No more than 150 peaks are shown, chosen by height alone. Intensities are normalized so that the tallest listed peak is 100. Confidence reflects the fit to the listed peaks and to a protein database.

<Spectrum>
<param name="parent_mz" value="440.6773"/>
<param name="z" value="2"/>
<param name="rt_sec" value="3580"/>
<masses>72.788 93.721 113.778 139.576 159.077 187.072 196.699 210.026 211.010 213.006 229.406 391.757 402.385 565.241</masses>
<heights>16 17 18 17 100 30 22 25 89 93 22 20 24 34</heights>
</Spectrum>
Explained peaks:
y5 565.241
b2 +DA 187.072
a2 159.077
Assignment: DAEGMSDR (high)
Monoisotopic mass: 879.3392 Da | Error: +0.9 ppm | Intensity explained: 31% | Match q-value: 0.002 | Protein match: Sensor histidine kinase CheAY (cheAY, O25153) | Position in protein: 449-456 | Organism: Helicobacter pylori

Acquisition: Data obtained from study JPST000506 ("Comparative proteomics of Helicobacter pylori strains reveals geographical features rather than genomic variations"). Sample details: organism: Helicobacter pylori. The proteins were cleaved with trypsin.